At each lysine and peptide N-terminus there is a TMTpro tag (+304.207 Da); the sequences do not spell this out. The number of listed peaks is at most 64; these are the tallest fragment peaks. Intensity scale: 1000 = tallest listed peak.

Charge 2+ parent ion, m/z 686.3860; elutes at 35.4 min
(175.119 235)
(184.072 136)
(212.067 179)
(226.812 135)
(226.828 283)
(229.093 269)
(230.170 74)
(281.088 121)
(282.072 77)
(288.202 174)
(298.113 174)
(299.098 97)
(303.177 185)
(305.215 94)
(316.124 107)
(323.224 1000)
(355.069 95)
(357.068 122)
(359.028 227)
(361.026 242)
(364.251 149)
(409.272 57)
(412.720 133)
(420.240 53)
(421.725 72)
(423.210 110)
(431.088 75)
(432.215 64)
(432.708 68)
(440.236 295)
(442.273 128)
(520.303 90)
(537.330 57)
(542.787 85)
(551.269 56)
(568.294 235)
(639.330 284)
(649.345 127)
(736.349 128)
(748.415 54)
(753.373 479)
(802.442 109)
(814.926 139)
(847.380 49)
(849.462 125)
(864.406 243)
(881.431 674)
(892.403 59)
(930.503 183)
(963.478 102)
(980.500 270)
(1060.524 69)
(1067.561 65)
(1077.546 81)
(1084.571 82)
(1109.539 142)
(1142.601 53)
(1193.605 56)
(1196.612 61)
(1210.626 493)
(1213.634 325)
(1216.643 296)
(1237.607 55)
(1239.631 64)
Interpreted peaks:
  175.119 y1
  288.202 y2
  802.442 y7
  930.503 y8
  442.273 b1
  421.725 b5²⁺
  1084.571 b7
  542.787 b7²⁺
  412.720 b5-H2O²⁺
  305.215 intact tag
Call: HQGNTIEIR
Chance of being right: 90%
Not ruled out: n/a
Modified residues: only the fixed ones
Elemental formula: C52[13C]7H99N17[15N]2O18
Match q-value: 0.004
Further peaks fit a co-eluting peptide: NNSLSQEVQNAQHQR (3+, m/z 686.35): y2 303.177, y3 440.236, y4 568.294, y5 639.330, y6 753.373, y7 881.431, y8 980.500, b7 1077.546, y9 1109.539, y10 1237.607

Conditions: The peptides come from proteins digested with trypsin. Mass spectrometer used: Orbitrap Fusion Lumos.